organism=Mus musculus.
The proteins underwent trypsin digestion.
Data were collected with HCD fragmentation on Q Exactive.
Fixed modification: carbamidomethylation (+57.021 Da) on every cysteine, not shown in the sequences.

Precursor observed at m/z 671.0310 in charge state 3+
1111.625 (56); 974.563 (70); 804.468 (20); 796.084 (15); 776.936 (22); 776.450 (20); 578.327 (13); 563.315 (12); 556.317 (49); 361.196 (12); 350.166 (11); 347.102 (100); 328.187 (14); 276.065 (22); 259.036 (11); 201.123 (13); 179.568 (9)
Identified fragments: y5 = 563.315, y7 +QI = 804.468, y9 +GI = 974.563, y10 +H = 1111.625, y10 2+ = 556.317, y14 2+ = 776.450, b2 +CD = 276.065, b3 +A = 347.102, IVD internal = 328.187
Suggested sequence: CDAIVDLIHGIQIVSTTR (fairly high)
Mods: only the fixed ones
Molecular formula: C86H147N25O28S
Mass error: +7.1 ppm
Protein: Nuclear pore membrane glycoprotein 210 (Nup210, Q9QY81)
Neutral mass: 2010.071 Da